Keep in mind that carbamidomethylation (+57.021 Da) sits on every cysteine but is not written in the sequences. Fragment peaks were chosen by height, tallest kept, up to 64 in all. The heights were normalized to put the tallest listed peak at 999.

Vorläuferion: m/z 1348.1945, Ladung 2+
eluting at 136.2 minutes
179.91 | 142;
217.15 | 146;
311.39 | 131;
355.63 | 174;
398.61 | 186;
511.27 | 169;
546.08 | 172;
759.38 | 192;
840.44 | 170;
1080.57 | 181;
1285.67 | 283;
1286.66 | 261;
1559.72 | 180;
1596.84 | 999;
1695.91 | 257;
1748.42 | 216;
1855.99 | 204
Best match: VVQEGDVLCVPTIGQVEILEGSPEK - 60%
Ions assigned:
| m/z | ion |
|---|---|
| 759.38 | y_7 |
| 840.44 | b_8 |
| 1596.84 | y_15 |
| 1695.91 | y_16 |

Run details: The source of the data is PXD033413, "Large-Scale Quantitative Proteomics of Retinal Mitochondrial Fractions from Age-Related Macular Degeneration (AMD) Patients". The analysed material came from Homo sapiens. Enzyme used for proteolysis: trypsin. Instrument = Orbitrap Fusion Lumos.